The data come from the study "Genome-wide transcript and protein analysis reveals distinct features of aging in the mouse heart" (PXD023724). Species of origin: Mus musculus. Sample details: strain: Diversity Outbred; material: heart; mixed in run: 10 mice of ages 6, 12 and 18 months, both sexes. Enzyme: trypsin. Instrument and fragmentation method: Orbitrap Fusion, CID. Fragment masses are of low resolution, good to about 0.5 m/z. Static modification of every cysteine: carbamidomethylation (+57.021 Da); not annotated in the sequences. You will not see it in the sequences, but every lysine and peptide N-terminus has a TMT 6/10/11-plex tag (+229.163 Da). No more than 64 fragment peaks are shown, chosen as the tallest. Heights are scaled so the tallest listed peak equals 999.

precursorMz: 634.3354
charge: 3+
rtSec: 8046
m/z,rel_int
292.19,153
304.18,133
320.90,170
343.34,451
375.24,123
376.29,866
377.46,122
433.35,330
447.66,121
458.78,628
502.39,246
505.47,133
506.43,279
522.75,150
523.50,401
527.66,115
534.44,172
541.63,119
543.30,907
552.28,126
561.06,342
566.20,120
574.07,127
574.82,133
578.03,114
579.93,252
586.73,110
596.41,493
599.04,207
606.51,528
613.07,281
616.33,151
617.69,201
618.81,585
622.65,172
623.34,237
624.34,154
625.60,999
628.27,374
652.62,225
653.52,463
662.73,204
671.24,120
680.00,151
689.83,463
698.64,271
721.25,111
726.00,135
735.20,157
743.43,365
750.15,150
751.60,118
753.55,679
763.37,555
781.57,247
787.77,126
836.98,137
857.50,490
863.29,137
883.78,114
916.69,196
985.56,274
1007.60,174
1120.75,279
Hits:
1) SLIPLYQNFYEER - very high
Modifications: only the fixed ones; Molecular formula: C86[13C]4H134N19[15N]O25; Share of listed intensity explained: 28%; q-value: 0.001; Protein: Ral GTPase-activating protein subunit alpha-1 (Ralgapa1, Q6GYP7); Protein positions: 1984-1996; Taxon: Mus musculus; Measured neutral mass: 1899.984 Da
Explained peaks:
y2 304.18
y3 433.35
b6++ 458.78
y8++ 574.82
b8++ 579.93
y4 596.41
b9++ 653.52
y10++ 680.00
b10-H2O++ 726.00
b10++ 735.20
y5 743.43
b5 753.55
y6 857.50
b6 916.69
y7 985.56